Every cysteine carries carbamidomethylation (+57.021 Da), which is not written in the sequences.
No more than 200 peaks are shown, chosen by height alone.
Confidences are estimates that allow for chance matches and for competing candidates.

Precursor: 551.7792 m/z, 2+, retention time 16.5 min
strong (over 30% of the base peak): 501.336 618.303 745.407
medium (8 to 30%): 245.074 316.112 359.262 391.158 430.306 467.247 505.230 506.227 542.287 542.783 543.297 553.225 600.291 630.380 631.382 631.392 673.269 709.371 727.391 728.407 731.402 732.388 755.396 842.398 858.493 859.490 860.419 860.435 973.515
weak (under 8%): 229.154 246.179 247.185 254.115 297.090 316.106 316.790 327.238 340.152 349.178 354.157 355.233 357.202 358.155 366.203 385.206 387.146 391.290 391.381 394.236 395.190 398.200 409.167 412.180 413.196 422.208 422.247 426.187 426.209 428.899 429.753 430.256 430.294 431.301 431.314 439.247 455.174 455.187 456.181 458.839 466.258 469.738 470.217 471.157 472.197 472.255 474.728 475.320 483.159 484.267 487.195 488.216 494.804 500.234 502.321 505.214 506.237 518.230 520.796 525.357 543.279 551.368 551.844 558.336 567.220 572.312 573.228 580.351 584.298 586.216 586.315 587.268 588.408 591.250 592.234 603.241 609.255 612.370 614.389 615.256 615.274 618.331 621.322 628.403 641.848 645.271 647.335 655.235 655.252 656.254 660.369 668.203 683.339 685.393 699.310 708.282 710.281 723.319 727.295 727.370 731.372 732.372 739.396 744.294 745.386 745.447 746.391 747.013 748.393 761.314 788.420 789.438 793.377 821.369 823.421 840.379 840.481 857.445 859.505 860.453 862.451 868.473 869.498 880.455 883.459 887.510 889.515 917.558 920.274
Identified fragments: y2 +VK 246.179 | y3 +L 359.262 | y4 +A 430.306 | y5 +A 501.336 | y6 +E 630.380 | y7 +D 745.407 | y8 +L 858.493 | y8²⁺ 429.753 | y9 +D 973.515 | b2 +ED 245.074 | b3 +L 358.155 | b6 +DEA 673.269 | b7 +A 744.294 | y2-NH3 229.154 | y6-H2O 612.370 | y7-H2O 727.391 | y8-H2O 840.481 | b3-H2O 340.152 | b4-H2O 455.174 | b6-H2O 655.252 | a6 645.271 | int DEA 316.112 | int AALV 355.233 | int EAAL 385.206 | y8²⁺ isotope 430.256 | y6 isotope 631.382 | y8 isotope 859.490
Proposed peptide: EDLDEAALVK
Probability: 90%
Modifications: none; Chemical formula: C47H79N11O19; Precursor error: -10.4 ppm; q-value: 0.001; Protein match: ATP-dependent Clp protease ATP-binding subunit ClpX (clpX, P0CAU2); Location: 312-321; Observed mass: 1101.544 Da; Residues whose order the peaks leave open: V9-K10

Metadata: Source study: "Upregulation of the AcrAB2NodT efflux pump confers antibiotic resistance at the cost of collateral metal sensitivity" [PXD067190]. The biological material was derived from Caulobacter vibrioides. The study asks what physiological cost comes from constitutive upregulation of the AcrAB2NodT efflux pump in a Caulobacter vibrioides tipR deletion mutant, which is sensitive to copper and other transition metals. Whole-cell proteomes of exponential-phase cultures, treated with copper for one hour, were analysed by LC-MS/MS. Conditions of this sample: material: whole cells (total protein fraction). Proteins were cut into peptides with trypsin. The peptides were measured on timsTOF Pro.